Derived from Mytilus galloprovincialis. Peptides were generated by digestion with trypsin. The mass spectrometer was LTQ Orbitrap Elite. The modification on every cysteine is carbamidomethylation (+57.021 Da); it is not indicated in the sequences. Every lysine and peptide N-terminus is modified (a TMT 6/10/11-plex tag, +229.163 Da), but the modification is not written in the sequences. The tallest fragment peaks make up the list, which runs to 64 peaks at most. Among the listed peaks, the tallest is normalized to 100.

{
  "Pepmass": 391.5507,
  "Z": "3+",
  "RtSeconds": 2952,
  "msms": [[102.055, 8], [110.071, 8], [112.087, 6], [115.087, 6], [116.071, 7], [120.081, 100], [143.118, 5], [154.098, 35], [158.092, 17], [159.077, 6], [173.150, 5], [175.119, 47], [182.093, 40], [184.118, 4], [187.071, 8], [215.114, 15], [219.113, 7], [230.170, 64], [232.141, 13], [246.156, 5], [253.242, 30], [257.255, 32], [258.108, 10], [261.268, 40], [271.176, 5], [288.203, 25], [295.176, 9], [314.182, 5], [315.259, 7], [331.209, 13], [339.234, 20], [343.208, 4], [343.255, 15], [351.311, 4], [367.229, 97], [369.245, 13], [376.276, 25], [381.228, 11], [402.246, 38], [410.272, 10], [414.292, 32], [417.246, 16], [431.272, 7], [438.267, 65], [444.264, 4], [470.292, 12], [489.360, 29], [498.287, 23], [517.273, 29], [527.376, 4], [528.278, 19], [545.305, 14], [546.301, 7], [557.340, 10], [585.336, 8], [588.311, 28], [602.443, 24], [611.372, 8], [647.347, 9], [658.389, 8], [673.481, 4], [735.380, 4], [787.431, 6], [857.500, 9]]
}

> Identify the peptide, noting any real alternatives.
HAFADAVGR (near certain, 99%)

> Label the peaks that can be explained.
y1+ +R (175.119) | y2+ +G (232.141) | y3+ +V (331.209) | y4+ +A (402.246) | y5+ +D (517.273) | y6+ +A (588.311) | y7+ +F (735.380) | b1+ +H (367.229) | b1++ (184.118) | b2+ +A (438.267) | b3+ +F (585.336) | y1-NH3+ (158.092) | y2-NH3+ (215.114) | y3-NH3+ (314.182) | a1+ (339.234) | a2+ (410.272) | a3+ (557.340) | int. AD-CO (159.077) | int. AD (187.071) | int. AF (219.113) | int. ADA (258.108) | immonium H (110.071) | immonium R-NH3 (112.087) | immonium F (120.081) | cleaved tag (230.170)

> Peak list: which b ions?
b1, b2 and b3.

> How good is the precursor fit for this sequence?
Calculation gives m/z 391.5506, hence an error of +0.1 ppm.

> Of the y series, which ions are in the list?
y1, y2, y3, y4, y5, y6 and y7.

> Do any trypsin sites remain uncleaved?
No missed cleavages.